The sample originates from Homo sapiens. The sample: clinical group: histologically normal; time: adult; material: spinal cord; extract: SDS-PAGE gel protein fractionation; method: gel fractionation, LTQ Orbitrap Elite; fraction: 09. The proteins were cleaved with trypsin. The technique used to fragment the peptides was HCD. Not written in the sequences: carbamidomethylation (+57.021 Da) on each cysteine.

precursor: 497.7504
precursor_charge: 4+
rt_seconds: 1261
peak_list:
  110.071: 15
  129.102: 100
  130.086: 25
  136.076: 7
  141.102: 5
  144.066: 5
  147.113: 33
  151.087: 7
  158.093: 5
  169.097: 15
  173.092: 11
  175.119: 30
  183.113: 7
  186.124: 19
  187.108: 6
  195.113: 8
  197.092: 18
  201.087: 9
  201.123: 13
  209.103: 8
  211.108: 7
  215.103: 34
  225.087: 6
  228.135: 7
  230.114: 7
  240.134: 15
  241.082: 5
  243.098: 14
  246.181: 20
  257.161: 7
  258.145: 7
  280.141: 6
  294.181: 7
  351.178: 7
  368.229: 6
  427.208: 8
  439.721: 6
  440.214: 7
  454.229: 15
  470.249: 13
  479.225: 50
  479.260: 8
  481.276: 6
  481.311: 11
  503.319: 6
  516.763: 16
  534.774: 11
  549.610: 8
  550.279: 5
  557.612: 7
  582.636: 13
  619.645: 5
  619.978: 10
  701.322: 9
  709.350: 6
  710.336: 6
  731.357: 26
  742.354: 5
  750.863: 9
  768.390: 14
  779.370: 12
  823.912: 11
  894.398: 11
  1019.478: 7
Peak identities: y1+ +K = 147.113, y2+ +V = 246.181, y4+ +KE = 503.319, y12++ = 731.357, y14++ +GK = 823.912, y14+++ = 549.610, y15+++ +V = 582.636, b2+ +[Acetyl]-AE = 243.098, y1-H2O+ = 129.102, y1-NH3+ = 130.086, b2-H2O+ = 225.087, a2+ = 215.103
Proposed peptide: [Acetyl]-AEVGKGEQKEEEEKEVK
Confidence: 0.90
Alternative assignments: none
Share of listed intensity explained: 36% | Residues the ladder does not order: A1-E2, G4-K5, G6-E13, K14-E15